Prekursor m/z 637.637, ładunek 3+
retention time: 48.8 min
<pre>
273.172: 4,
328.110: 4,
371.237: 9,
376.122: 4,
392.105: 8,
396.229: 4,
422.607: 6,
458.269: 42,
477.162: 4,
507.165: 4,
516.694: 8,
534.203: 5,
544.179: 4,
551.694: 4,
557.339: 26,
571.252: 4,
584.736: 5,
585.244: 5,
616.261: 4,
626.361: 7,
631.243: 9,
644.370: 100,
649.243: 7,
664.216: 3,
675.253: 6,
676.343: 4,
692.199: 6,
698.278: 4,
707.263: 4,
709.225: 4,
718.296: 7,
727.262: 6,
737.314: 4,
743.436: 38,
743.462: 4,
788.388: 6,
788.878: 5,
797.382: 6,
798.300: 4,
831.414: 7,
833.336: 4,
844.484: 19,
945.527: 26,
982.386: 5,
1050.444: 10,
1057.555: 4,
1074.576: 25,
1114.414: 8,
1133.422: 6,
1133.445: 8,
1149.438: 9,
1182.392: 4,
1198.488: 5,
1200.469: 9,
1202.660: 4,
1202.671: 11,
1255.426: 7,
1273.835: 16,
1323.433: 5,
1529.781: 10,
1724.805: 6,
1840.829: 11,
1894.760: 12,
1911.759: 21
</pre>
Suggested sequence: WMDEM(+15.99)KETTVSVSVPR
Certainty: 0.95
Mods: oxidation on M5; Formula: C81H131N21O28S2; Monoisotopic mass: 1909.8914 Da; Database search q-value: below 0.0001; Source protein: Antithrombin-III (serpinc1, A0A8D0D527); Residues: 323-338; Measured neutral mass: 1909.889 Da; Stretches of unproven order: D3-M5, V14-R16
Assignments:
644.37 y6
458.27 y4
743.44 y7
945.53 y9
557.34 y5
1074.58 y10
844.48 y8
1202.67 y11
371.24 y3
626.36 y6-H2O
718.30 b12-H2O++
788.39 y14-H2O++
797.38 y14++
1724.81 y15
534.20 b8++
584.74 b9++
788.88 y14-NH3++
709.23 b5
1057.56 y10-NH3
544.18 b4-H2O

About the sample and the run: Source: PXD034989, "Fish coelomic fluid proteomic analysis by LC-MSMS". The proteins underwent trypsin digestion. Recorded on timsTOF Pro.